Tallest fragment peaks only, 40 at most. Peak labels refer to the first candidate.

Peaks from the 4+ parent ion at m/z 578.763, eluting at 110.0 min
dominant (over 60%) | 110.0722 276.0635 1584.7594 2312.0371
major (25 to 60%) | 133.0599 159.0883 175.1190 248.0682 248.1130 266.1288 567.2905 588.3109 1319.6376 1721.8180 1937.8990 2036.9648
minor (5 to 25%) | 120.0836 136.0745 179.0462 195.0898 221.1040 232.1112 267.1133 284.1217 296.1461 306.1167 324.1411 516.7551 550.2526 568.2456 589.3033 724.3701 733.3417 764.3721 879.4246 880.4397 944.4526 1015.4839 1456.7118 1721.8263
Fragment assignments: 110.0722 is imm. H, 136.0745 is imm. Y, 175.1190 is y1+, 248.0682 is a2+, 276.0635 is b2+, 516.7551 is y8++, 567.2905 is y9++, 724.3701 is y5-NH3+, 764.3721 is y12++, 944.4526 is y7-NH3+, 1015.4839 is y8-NH3+, 1319.6376 is y10+, 1456.7118 is y11+, 1584.7594 is y13+, 1721.8180 is y14+, 1937.8990 is y16+, 2036.9648 is y17+
Best match: N(deam)C(cam)VSEHGAHWTAGYC(cam)HLRR - fairly confident, 85%; NC(cam)VSEHGAHWTAGYC(cam)HLRR via the M+1 peak - doubtful, 15%
Modifications: deamidation on N1, carbamidomethylation on C2 and carbamidomethylation on C15
Elemental formula: C97H142N34O29S2
Matched intensity: 52%
Bond coverage: 10 of 18
Neutral mass: 2311.023 Da

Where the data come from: Conditions of this sample: organism: Hordeum vulgare; strain: Golden Promise; material: embryo; extract: phosphopeptide enrichment (HAMMOC, titania). Peptides were produced with trypsin as the protease. The mass spectrometer was TripleTOF 5600.